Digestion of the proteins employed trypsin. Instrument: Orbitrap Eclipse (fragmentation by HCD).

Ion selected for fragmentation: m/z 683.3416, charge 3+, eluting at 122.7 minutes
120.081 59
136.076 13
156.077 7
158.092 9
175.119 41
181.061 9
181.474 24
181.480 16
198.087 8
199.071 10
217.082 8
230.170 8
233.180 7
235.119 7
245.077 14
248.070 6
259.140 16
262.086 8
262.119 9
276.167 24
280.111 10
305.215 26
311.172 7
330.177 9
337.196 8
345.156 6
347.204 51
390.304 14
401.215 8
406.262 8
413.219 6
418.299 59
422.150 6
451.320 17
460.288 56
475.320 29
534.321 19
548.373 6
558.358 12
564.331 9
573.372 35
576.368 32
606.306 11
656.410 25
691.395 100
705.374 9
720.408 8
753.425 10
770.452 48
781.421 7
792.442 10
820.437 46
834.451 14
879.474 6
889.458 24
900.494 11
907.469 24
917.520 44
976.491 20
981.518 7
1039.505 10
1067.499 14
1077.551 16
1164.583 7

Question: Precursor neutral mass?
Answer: Mass (neutral) 2047.003 Da, computed as (m/z − 1.00728) × 3.

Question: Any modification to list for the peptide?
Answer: Yes - a TMTpro tag on the N-terminus, carbamidomethylation on C7 and oxidation on M10.

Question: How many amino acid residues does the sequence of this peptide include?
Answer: Number of residues: 15.

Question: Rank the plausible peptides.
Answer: [TMTpro]-LGTDESC[Carbamidomethyl]FNM[Oxidation]ILATR
Chance of being right: 0.99

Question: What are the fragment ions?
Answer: 120.081 = immonium F, 158.092 = y1-NH3, 175.119 = y1, 199.071 = TD-H2O internal, 217.082 = TD internal, 245.077 = DE internal, 248.070 = SC[Carbamidomethyl] internal, 259.140 = y2-NH3, 262.086 = NM[Oxidation] internal, 262.119 = FN internal, 276.167 = y2, 305.215 = whole tag, 330.177 = y3-NH3, 347.204 = y3, 390.304 = a1, 418.299 = b1, 422.150 = C[Carbamidomethyl]FN internal, 460.288 = y4, 475.320 = b2, 548.373 = a3, 558.358 = b3-H2O, 573.372 = y5, 576.368 = b3, 656.410 = y6-CH4SO, 691.395 = b4, 720.408 = y6, 770.452 = y7-CH4SO, 792.442 = a5, 820.437 = b5, 834.451 = y7, 879.474 = a6, 889.458 = b6-H2O, 907.469 = b6, 917.520 = y8-CH4SO, 981.518 = y8, 1039.505 = a7, 1067.499 = b7, 1077.551 = y9-CH4SO, 1164.583 = y10-CH4SO